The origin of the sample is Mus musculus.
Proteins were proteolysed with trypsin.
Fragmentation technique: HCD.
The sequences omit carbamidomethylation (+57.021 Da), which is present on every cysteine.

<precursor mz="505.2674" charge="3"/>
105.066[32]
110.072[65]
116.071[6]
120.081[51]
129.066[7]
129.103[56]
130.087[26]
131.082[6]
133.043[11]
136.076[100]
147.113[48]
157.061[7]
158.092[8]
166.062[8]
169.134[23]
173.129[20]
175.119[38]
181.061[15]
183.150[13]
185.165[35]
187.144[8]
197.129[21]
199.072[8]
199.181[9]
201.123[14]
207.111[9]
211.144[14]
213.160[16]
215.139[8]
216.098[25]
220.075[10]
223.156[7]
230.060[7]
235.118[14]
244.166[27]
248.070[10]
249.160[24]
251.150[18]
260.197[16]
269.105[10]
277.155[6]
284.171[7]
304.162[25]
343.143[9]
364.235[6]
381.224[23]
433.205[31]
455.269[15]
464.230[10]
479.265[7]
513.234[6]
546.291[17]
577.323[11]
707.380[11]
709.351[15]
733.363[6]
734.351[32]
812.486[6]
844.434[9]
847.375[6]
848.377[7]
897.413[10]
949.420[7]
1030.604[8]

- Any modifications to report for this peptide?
  None to report.

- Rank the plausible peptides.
  CSIPVLHSSAAMLK
Probability correct: 99%
Other possibilities: n/a

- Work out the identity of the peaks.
  110.072 [imm. H] | 129.103 [y_1-18] | 130.087 [y_1-17] | 133.043 [a_1] | 147.113 [y_1] | 220.075 [a_2] | 230.060 [b_2-18] | 248.070 [b_2] | 260.197 [y_2] | 343.143 [b_3-18] | 479.265 [y_9(2+)] | 577.323 [y_11(2+)] | 707.380 [y_7] | 844.434 [y_8]

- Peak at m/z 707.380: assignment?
  Identity of m/z 707.380: y_7 - the last 7 residues (SSAAMLK), charge 1+.

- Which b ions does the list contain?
  b2.